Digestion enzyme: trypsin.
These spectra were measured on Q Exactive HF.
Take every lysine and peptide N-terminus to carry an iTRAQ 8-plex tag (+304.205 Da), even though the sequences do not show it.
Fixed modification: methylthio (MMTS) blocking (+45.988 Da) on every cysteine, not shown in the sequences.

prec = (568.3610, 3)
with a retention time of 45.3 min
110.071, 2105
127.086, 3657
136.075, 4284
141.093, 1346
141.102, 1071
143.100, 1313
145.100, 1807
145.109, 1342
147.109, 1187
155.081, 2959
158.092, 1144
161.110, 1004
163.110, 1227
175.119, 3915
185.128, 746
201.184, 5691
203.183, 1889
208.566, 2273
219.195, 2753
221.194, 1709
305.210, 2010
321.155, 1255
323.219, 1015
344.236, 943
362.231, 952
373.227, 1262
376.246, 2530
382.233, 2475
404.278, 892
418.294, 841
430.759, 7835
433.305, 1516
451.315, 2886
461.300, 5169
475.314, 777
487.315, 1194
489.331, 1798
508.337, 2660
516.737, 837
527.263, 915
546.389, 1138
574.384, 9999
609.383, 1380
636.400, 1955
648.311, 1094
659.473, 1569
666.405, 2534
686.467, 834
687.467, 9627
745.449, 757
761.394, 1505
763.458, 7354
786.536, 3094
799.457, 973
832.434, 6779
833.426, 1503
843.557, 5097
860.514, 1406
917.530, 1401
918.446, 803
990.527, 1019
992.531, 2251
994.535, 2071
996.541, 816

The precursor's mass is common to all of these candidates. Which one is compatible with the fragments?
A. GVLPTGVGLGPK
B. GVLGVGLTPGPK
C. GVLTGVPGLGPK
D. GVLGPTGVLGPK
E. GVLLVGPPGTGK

E. The counts of b and y ions that match are 4 for A, 4 for B, 4 for C, 4 for D and 15 for E.

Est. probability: 0.99
Fragment assignments: y1 (451.315), y2 (508.337), y3 (609.383), y4 (666.405), y5 (763.458), y5^2 (382.233), y6 (860.514), y6^2 (430.759), y7 (917.530), b1 (362.231), b2 (461.300), b3 (574.384), b4 (687.467), b5 (786.536), b6 (843.557), y5-18 (745.449), y5-18^2 (373.227), a2 (433.305), a3 (546.389), a4 (659.473), internal GP-28 (127.086), internal GP (155.081), cleaved tag (305.210)